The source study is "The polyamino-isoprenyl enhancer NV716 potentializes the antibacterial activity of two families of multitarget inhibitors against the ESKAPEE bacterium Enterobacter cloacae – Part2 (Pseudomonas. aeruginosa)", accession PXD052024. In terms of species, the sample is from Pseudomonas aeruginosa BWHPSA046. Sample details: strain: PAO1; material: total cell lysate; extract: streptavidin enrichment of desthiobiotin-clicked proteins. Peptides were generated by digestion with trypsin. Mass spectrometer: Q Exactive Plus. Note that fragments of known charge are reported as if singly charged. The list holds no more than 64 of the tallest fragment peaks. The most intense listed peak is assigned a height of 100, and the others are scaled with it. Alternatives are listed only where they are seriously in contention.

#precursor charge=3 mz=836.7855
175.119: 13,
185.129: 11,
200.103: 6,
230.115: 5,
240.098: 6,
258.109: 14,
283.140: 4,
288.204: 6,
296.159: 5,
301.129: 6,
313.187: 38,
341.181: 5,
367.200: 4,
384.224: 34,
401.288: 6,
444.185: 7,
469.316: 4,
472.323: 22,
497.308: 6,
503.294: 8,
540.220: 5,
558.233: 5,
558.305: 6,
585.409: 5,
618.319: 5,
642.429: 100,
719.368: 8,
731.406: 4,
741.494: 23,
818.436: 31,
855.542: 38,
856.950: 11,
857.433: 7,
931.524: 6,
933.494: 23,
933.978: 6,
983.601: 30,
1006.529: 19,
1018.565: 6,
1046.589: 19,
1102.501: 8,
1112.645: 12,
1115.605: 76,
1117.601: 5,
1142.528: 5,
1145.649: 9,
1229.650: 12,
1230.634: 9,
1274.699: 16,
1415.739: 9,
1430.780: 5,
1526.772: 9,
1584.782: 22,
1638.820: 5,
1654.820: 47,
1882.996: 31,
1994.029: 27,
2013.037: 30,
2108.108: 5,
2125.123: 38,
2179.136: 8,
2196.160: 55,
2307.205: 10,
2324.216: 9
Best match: ALQAIEGLKGD[+57.0215]NEEQNVGIALLR
Confidence: about even, 40%
Lower-ranked matches: ALQAIEGLKGDNE[+57.0215]EQNVGIALLR (less likely, 30%); something unlisted (less likely, 30%)
Too few site-determining ions to place the modification firmly.
Annotation for the leading candidate:
175.119: 13 = y1,
185.129: 11 = b2,
200.103: 6 = internal QA,
230.115: 5 = internal EQ-CO,
240.098: 6 = internal EQ-H2O,
258.109: 14 = internal EQ,
283.140: 4 = unassigned,
288.204: 6 = y2,
296.159: 5 = b3-NH3,
301.129: 6 = unassigned,
313.187: 38 = b3,
341.181: 5 = unassigned,
367.200: 4 = b4-NH3,
384.224: 34 = b4,
401.288: 6 = y3,
444.185: 7 = unassigned,
469.316: 4 = a5,
472.323: 22 = y4,
497.308: 6 = b5,
503.294: 8 = unassigned,
540.220: 5 = unassigned,
558.233: 5 = unassigned,
558.305: 6 = unassigned,
585.409: 5 = y5,
618.319: 5 = unassigned,
642.429: 100 = y6,
719.368: 8 = unassigned,
731.406: 4 = unassigned,
741.494: 23 = y7,
818.436: 31 = unassigned,
855.542: 38 = y8,
856.950: 11 = y15++,
857.433: 7 = unassigned,
931.524: 6 = unassigned,
933.494: 23 = y17-NH3++,
933.978: 6 = unassigned,
983.601: 30 = y9,
1006.529: 19 = y18++,
1018.565: 6 = unassigned,
1046.589: 19 = unassigned,
1102.501: 8 = unassigned,
1112.645: 12 = y10,
1115.605: 76 = unassigned,
1117.601: 5 = unassigned,
1142.528: 5 = unassigned,
1145.649: 9 = unassigned,
1229.650: 12 = unassigned,
1230.634: 9 = unassigned,
1274.699: 16 = unassigned,
1415.739: 9 = unassigned,
1430.780: 5 = unassigned,
1526.772: 9 = unassigned,
1584.782: 22 = y14,
1638.820: 5 = unassigned,
1654.820: 47 = unassigned,
1882.996: 31 = y17,
1994.029: 27 = y18-H2O,
2013.037: 30 = unassigned,
2108.108: 5 = y19-NH3,
2125.123: 38 = y19,
2179.136: 8 = y20-NH3,
2196.160: 55 = y20,
2307.205: 10 = y21-NH3,
2324.216: 9 = y21